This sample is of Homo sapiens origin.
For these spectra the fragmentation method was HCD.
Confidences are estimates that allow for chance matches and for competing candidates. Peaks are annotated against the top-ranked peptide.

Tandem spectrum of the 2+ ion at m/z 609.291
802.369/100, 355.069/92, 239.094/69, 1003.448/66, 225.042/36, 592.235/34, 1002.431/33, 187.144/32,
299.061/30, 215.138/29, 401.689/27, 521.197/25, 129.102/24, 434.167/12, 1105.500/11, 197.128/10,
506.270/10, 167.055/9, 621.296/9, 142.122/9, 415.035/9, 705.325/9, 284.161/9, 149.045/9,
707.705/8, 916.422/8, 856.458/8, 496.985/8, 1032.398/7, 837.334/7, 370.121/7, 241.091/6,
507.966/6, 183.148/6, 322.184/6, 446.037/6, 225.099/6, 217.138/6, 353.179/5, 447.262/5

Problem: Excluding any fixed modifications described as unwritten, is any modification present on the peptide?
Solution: No reportable modification.

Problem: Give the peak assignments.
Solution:
434.167 y3 +HDY
521.197 y4 +S
592.235 y5 +A
705.325 y6 +L
802.369 y7 +P
401.689 y7 2+
916.422 y8 +N
1003.448 y9 +S
215.138 b2 +LT
197.128 b2-H2O
284.161 b3-H2O
187.144 a2
225.099 internal SH
506.270 internal PLASH
621.296 internal PLASHD

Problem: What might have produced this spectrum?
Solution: LTSNPLASHDY (firm)

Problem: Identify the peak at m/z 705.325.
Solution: At m/z 705.325 the ion is y6, which denotes the last 6 residues (LASHDY), charge 1+.